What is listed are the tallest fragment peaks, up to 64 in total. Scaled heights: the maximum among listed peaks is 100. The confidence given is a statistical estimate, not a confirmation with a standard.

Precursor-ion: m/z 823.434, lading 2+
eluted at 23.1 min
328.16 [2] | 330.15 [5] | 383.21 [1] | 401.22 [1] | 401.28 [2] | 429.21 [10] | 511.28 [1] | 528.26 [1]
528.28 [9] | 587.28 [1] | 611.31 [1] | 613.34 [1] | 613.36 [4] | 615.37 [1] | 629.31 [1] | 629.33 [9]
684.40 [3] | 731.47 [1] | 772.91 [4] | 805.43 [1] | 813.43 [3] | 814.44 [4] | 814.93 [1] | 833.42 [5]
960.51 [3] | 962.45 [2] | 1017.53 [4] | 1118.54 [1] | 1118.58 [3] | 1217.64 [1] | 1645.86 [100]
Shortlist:
- TPMVVTGFEAPDLLR 99%
Calculated monoisotopic mass: 1644.8545 Da
Bonds covered: 10 of 14
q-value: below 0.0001
Protein: Hydrogenase expression/formation protein HypD (Amuc_1401, B2UKV2)
Protein positions: 205-219
Protein's organism: Akkermansia muciniphila
Explained peaks: b3 at 330.15 | a4 at 401.22 | y3 at 401.28 | b4 at 429.21 | b5 at 528.28 | b6-H2O at 611.31 | y5 at 613.36 | b6 at 629.33 | y6 at 684.40 | y14++ at 772.91 | a8 at 805.43 | y7 at 813.43 | p-H2O++ at 814.44 | p-NH3++ at 814.93 | b8 at 833.42 | y8 at 960.51 | b9 at 962.45 | y9 at 1017.53 | y10 at 1118.58 | y11 at 1217.64 | p at 1645.86

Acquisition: The sample material stems from Akkermansia muciniphila ATCC BAA-835. Experimental condition: strain: ATCC BAA-835; treatment: monoculture; medium: BHI base medium; material: cell pellet; time: 24 h. Proteins were cut into peptides with trypsin. MS instrument: timsTOF Pro.